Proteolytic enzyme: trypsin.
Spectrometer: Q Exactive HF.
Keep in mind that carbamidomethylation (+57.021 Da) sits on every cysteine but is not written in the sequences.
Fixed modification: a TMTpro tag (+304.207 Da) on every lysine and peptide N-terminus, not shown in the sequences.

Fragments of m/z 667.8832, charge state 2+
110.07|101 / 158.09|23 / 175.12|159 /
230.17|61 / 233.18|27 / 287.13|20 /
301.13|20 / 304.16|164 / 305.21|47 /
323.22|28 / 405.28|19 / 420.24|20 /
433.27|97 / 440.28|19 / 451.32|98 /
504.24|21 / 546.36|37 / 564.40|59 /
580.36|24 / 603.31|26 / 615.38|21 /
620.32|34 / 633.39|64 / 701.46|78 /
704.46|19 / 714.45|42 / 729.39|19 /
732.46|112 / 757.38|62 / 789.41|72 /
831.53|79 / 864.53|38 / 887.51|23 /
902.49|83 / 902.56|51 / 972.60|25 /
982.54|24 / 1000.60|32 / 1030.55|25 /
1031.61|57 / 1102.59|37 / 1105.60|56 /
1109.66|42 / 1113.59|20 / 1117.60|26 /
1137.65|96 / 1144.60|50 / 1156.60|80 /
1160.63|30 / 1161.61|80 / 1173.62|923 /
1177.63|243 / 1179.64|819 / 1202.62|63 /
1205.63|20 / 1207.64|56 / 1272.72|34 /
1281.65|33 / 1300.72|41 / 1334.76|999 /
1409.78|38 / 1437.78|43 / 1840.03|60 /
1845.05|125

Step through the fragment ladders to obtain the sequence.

From precursor m/z 667.8832 and charge 2+, the neutral mass comes to 1333.752 Da.

Reading the y ions from the C-terminus, with water plus a proton (19.018) as the start:
y1 175.12: +156.10 = R
y2 304.16: +129.04 = E
y4 504.24: +200.08 = a gap that fits A + E (order open)
y5 603.31: +99.07 = V
y7 789.41: +186.10 = a gap that fits S + V (order open)
y8 902.49: +113.08 = L/I
Mass difference, last y ion to MH+: 432.27 = Q with the terminal +304.21

Here is the b series, read from the N-terminus and starting from a proton (1.007):
b1 433.27: +432.26 = Q with the terminal +304.21
b2 546.36: +113.09 = L/I
b3 633.39: +87.03 = S
b4 732.46: +99.07 = V
b5 831.53: +99.07 = V
b6 902.56: +71.03 = A
b7 1031.61: +129.05 = E
Taking water and the last b ion from MH+ leaves 285.14 = a gap that fits E + R, or V + W (order open)

The matched peptide reads QISVVAEER and has a calculated mass of 1333.753 Da. Telling L from I takes more than these masses.

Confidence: high, 99%
Assignments: y1-NH3 (158.09), y1 (175.12), y2-NH3 (287.13), y2 (304.16), tag ion (305.21), a1 (405.28), b1 (433.27), y4 (504.24), b2 (546.36), y5 (603.31), b3-H2O (615.38), b3 (633.39), a4 (704.46), b4-H2O (714.45), b4 (732.46), y7 (789.41), b5 (831.53), y8 (902.49), b6 (902.56), b7 (1031.61), parent (1334.76)